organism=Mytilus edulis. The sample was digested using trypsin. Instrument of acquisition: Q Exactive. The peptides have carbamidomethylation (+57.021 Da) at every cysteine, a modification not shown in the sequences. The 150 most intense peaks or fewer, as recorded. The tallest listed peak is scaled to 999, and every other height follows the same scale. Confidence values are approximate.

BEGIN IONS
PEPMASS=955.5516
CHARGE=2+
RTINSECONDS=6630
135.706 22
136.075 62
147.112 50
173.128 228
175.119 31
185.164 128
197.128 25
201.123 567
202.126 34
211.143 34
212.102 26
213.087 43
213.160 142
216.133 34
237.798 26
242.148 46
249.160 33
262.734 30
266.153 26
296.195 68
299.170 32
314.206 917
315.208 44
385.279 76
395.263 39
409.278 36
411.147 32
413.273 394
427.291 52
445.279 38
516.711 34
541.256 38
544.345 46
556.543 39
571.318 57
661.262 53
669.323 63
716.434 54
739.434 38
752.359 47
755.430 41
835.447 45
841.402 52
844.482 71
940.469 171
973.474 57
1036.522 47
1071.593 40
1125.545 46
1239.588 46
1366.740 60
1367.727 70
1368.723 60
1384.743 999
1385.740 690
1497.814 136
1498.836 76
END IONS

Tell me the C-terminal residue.
The residue is lysine (K).

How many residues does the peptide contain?
A total of 18 residues.

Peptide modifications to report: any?
No reportable modification.

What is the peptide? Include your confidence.
TVLVIPSENLQTAVANIK (very high)

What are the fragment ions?
147.112 (y1+) | 445.279 (y4+) | 544.345 (y5+) | 716.434 (y7+) | 844.482 (y8+) | 1071.593 (y10+) | 1384.743 (y13+) | 1497.814 (y14+) | 201.123 (b2+) | 314.206 (b3+) | 413.273 (b4+) | 1366.740 (b13+) | 1367.727 (y13-NH3+) | 296.195 (b3-H2O+) | 395.263 (b4-H2O+) | 173.128 (a2+) | 385.279 (a4+) | 185.164 (internal VL-CO) | 211.143 (internal IP) | 213.160 (internal VL) | 242.148 (internal LQ) | 299.170 (internal ANI) | 541.256 (internal PSENL) | 202.126 (b2+ isotope) | 315.208 (b3+ isotope) | 1368.723 (y13-NH3+ isotope) | 1385.740 (y13+ isotope)

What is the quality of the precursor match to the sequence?
Calculation gives m/z 955.5515, hence an error of +0.1 ppm.

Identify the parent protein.
Protein BCCIP homolog (MEDL_24754, A0A8S3RWG5), residues 269 to 286 (other genes whose proteins hold it: 1).

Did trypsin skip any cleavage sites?
None were missed.

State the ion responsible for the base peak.
The ion observed at m/z 1384.743 is y13+. It represents the last 13 residues (PSENLQTAVANIK), charge 1+.